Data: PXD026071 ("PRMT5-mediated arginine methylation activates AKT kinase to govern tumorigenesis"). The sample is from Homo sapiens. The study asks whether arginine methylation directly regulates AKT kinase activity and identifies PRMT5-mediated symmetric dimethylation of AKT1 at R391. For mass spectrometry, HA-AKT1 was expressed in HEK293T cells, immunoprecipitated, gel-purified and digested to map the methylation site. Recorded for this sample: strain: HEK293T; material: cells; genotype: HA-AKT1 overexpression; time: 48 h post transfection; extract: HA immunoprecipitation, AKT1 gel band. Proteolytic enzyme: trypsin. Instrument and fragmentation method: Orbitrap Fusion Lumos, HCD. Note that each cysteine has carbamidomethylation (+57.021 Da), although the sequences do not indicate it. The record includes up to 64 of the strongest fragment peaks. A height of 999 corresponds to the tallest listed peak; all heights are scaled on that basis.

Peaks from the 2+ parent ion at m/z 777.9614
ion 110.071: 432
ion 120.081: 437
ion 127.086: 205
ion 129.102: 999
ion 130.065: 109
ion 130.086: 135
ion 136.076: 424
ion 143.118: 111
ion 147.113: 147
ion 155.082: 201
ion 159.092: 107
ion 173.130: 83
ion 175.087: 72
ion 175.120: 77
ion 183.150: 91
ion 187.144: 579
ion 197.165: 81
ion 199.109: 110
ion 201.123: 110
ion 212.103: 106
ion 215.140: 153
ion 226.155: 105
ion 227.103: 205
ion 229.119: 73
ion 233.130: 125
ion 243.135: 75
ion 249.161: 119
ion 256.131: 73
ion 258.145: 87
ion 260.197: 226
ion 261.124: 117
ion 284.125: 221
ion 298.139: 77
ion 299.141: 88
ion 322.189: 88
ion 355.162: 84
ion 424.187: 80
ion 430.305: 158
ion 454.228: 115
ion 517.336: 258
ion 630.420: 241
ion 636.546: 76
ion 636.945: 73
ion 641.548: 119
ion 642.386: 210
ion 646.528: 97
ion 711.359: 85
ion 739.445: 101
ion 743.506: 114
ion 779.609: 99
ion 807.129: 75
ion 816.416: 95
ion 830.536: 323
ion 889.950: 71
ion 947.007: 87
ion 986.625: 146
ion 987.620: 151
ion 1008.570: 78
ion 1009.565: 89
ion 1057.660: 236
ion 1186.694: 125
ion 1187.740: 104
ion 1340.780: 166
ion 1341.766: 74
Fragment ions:
m/z 147.113: y1 +K
m/z 260.197: y2 +L
m/z 430.305: y4 +GL
m/z 517.336: y5 +S
m/z 630.420: y6 +L
m/z 743.506: y7 +L
m/z 830.536: y8 +S
m/z 986.625: y9 +K[+27.9949]
m/z 1057.660: y10 +A
m/z 642.386: y12 2+ +PE
m/z 1340.780: y13 +G
m/z 215.140: b2 +TL
m/z 129.102: y1-H2O
m/z 130.086: y1-NH3
m/z 187.144: a2
m/z 258.145: LSG internal
m/z 284.125: GPE internal
m/z 298.139: PEA internal
m/z 355.162: GPEA internal
m/z 454.228: PEAK[+27.9949] internal
m/z 987.620: y9 isotope
Best hit: TLGPEAK[+27.9949]SLLSGLLK
How sure: 90%
Modifications: formylation on K7 | Chemical formula: C70H123N17O22 | Error: +3.5 ppm | Explained intensity: 47% | Cleavages seen: 11 of 14 | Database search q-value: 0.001 | Protein's organism: Homo sapiens | Observed mass: 1553.908 Da | Stretches of unproven order: T1-L2, P4-E5, G12-L13